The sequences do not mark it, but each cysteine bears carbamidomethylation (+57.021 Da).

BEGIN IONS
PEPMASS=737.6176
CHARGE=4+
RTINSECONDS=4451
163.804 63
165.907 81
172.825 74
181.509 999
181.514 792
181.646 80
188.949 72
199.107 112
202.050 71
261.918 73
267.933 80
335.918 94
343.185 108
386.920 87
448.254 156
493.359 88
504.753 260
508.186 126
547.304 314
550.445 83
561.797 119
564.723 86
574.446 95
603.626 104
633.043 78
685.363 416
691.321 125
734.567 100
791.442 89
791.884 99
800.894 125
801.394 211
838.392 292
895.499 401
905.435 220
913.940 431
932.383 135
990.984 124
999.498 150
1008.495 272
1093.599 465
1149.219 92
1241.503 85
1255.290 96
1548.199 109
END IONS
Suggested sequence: CAAFVAAFLGLPEPCSYPTPLPADLNR
Conf.: 90%
Formula: C134H203N33O38S2; Monoisotopic mass: 2946.4408 Da; Precursor error: +0.2 ppm; Bond coverage: 8 of 26; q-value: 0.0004; Residues whose order the peaks leave open: C1-A7, L9-G10, P12-E13, P14-Y17, P18-T19, P20-L21, P22-R27
Assigned peaks:
199.11 int. PT
343.19 y(6)++
448.25 y(8)++
508.19 int. PCSY
547.30 y(10)++
685.36 y(6)
691.32 b(7)
791.88 y(14)-H2O++
800.89 y(14)++
801.39 y(14)++ isotope
838.39 b(8)
895.50 y(8)
905.44 y(16)-NH3++
913.94 y(16)++
1008.50 b(10)
1093.60 y(10)

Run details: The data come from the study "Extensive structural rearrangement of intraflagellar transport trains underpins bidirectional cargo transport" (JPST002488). This one is from Chlamydomonas reinhardtii. Cleaved with trypsin. The experiment used Orbitrap Eclipse as its mass spectrometer.